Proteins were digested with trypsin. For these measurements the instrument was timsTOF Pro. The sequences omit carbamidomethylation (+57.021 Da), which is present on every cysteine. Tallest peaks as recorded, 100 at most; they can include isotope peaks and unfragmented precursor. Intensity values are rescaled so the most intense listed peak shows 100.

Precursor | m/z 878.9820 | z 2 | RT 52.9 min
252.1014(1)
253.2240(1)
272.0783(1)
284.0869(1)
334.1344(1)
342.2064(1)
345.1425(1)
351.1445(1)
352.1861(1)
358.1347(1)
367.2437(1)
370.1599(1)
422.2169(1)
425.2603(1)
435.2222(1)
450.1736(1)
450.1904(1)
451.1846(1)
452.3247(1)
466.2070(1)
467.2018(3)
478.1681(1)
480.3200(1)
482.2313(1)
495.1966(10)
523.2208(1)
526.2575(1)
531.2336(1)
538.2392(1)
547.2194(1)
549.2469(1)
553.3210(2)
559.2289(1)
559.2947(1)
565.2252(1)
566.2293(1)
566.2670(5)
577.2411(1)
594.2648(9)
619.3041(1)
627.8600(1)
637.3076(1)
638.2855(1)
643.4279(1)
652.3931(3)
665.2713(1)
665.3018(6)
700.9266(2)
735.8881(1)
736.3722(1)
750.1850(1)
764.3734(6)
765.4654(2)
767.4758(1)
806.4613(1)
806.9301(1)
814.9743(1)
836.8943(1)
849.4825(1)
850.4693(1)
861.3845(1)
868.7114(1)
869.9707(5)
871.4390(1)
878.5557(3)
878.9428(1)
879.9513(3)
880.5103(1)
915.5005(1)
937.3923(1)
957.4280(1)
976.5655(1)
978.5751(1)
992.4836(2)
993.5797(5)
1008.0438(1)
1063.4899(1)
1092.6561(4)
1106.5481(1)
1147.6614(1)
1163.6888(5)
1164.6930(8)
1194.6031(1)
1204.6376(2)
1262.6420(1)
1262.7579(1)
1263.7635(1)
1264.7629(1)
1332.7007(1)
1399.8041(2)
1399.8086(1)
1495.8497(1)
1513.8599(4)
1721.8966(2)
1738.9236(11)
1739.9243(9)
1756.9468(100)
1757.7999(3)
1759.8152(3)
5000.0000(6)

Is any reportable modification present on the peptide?
No reportable modification.

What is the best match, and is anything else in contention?
GADNHVAVDLIVQHIR, probability 0.99

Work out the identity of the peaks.
m/z 425.2603: y3
m/z 553.3210: y4
m/z 652.3931: y5
m/z 765.4654: y6
m/z 993.5797: y8
m/z 1092.6561: y9
m/z 1163.6888: y10
m/z 1262.7579: y11
m/z 1399.8041: y12
m/z 1513.8599: y13
m/z 850.4693: y15^2
m/z 358.1347: b4
m/z 495.1966: b5
m/z 594.2648: b6
m/z 665.3018: b7
m/z 764.3734: b8
m/z 992.4836: b10
m/z 1204.6376: b12
m/z 1332.7007: b13
m/z 976.5655: y8-NH3
m/z 1495.8497: y13-H2O
m/z 478.1681: b5-NH3
m/z 577.2411: b6-NH3
m/z 861.3845: b9-H2O
m/z 467.2018: a5
m/z 566.2670: a6
m/z 637.3076: a7
m/z 736.3722: a8
m/z 869.9707: precursor-H2O^2
m/z 1756.9468: precursor
m/z 422.2169: internal NHVA
m/z 466.2070: internal DNHV
m/z 1263.7635: y11 iso1
m/z 1264.7629: y11 iso2

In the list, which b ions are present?
b4, b5, b6, b7, b8, b10, b12 and b13.